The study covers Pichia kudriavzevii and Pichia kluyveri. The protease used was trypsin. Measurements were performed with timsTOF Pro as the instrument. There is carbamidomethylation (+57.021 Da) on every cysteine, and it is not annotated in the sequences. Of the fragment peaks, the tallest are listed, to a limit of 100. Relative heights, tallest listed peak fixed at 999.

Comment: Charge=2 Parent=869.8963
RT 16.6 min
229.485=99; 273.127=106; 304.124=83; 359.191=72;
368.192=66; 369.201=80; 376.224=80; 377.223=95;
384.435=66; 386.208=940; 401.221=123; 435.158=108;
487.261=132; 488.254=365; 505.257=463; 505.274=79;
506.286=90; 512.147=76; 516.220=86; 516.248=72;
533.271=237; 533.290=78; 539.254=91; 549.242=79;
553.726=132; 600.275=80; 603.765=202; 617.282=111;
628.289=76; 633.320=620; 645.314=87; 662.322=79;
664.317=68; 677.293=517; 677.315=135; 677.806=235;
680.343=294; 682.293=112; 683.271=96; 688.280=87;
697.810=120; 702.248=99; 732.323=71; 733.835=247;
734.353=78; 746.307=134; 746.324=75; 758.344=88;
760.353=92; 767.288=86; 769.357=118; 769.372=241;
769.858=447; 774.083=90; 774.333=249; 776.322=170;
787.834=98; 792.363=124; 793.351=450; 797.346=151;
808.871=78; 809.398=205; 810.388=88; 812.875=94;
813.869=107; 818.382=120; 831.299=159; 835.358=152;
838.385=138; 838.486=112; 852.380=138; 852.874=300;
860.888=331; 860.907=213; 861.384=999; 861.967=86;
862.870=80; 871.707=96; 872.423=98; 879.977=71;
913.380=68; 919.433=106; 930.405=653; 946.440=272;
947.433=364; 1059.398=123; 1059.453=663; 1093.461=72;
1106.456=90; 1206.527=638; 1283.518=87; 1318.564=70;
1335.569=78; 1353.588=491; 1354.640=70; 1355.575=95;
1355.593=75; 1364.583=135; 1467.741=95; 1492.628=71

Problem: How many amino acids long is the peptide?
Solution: Peptide length = 14 residues.

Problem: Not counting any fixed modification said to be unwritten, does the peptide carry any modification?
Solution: Nope.

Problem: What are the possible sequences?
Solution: NSALFFEHCQEQTK
Match confidence: almost certain

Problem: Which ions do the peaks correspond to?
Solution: 359.191 y3-NH3, 368.192 b4-H2O, 376.224 y3, 386.208 b4, 505.257 y4, 505.274 a5, 516.248 b5-NH3, 533.271 b5, 603.765 y9²⁺, 633.320 y5, 662.322 b6-H2O, 677.293 y10²⁺, 680.343 b6, 682.293 b11²⁺, 733.835 y11²⁺, 746.324 b12²⁺, 760.353 y12-H2O²⁺, 769.357 y12²⁺, 776.322 y6-NH3, 787.834 b13-H2O²⁺, 792.363 b7-NH3, 793.351 y6, 809.398 b7, 812.875 y13²⁺, 860.888 p-H2O²⁺, 861.384 p-NH3²⁺, 913.380 y7-NH3, 930.405 y7, 946.440 b8, 1059.453 y8, 1106.456 b9, 1206.527 y9, 1335.569 y10-H2O, 1353.588 y10

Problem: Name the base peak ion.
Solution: The peak at m/z 861.384 belongs to p-NH3²⁺, i.e. the whole peptide after loss of ammonia.

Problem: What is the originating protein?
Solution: PA14 domain-containing protein (DAPK24_042050, A0AAV5R953, Pichia kluyveri), residues 472 to 485.

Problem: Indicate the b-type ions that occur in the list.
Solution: b4, b5, b6, b7, b8, b9, b11 and b12.

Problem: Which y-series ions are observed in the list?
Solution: y3, y4, y5, y6, y7, y8, y9, y10, y11, y12 and y13.